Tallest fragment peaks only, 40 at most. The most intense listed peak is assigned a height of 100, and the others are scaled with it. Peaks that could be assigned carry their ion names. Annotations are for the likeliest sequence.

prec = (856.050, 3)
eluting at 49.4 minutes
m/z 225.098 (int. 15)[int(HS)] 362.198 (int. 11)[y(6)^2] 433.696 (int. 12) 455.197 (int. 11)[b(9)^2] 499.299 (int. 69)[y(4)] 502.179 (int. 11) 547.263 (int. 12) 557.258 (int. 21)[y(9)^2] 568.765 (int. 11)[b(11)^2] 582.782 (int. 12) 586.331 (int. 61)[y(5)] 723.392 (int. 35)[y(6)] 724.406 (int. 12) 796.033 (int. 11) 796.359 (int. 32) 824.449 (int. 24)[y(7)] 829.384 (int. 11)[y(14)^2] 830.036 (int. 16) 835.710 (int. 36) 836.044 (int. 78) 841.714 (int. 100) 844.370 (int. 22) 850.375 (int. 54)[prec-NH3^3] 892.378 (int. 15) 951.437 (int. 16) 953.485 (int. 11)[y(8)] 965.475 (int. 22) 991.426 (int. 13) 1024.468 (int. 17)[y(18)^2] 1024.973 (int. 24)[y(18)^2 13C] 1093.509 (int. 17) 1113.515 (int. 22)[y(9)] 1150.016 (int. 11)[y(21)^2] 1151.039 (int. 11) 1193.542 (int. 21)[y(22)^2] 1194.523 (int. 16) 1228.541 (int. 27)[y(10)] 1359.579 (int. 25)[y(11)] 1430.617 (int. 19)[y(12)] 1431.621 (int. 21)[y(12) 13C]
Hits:
1) [Carbamyl]-HSGGHFTAAVQAMDC[Carbamidomethyl]ETHSPQVR (99%)
Modifications: carbamylation on the N-terminus and carbamidomethylation on C15 | Elemental formula: C105H160N36O36S2 | Theoretical neutral mass: 2565.1237 Da | Share of listed intensity explained: 53% | Bonds covered: 13 of 22 | Protein: Dual specificity tyrosine-phosphorylation-regulated kinase 1A (DYRK1A, Q13627) | Protein positions: 537-559 | Species: Homo sapiens | Order not shown by the fragments: G3-H5, F6-A9, V10-Q11, P20-R23

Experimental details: Sampled organism(s): Homo sapiens. The digest was prepared with trypsin. Fragmentation by HCD.